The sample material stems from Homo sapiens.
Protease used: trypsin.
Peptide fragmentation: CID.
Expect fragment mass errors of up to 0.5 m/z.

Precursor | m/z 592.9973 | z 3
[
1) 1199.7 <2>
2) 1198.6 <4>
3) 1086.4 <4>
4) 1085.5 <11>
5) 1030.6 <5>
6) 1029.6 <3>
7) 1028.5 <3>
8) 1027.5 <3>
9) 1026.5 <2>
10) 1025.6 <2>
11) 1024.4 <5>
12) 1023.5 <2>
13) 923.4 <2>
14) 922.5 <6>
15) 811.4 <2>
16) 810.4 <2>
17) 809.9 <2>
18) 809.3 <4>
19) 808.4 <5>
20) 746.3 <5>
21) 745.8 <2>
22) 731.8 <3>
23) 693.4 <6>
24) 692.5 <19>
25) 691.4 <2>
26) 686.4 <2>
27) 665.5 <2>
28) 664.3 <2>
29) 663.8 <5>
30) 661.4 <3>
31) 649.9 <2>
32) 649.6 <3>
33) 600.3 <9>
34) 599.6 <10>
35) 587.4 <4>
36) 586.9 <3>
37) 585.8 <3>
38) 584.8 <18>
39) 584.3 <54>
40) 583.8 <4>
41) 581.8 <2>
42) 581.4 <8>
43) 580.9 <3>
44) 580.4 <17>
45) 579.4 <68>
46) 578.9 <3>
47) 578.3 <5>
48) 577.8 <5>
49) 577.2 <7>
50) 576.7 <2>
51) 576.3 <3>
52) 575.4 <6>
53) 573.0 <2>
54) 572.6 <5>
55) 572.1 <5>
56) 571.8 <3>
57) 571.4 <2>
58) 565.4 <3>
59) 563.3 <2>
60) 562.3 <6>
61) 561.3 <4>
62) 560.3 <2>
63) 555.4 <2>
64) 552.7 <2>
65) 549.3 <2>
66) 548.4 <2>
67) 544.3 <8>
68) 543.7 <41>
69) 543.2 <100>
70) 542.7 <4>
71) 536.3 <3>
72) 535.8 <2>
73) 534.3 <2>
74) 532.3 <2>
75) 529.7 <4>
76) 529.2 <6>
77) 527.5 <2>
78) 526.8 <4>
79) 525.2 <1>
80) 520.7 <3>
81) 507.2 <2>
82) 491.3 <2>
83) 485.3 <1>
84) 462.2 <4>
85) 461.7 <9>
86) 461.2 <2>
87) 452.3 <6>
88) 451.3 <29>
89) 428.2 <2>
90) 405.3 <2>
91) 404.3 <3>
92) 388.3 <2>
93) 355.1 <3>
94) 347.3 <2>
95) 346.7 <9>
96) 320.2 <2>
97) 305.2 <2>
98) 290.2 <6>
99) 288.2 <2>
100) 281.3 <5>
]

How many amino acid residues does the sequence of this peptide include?
It contains 9 residues.

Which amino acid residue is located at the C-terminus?
Lysine, written K.

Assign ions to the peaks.
346.7 = y3^2+, 404.3 = b1, 451.3 = y1, 452.3 = y1 13C, 461.7 = b5^2+, 532.3 = b2, 543.2 = b6^2+, 579.4 = y2, 580.4 = y2 13C, 599.6 = b7^2+, 661.4 = b3, 663.8 = b8^2+, 692.5 = y3, 693.4 = y3 13C, 808.4 = b4, 922.5 = b5, 923.4 = b5 13C, 1085.5 = b6, 1086.4 = b6 13C, 1198.6 = b7, 1199.7 = b7 13C

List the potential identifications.
[TMTpro]-VQEM[Oxidation]NYIQK[TMTpro]
Est. probability: 99%
Other possibilities: none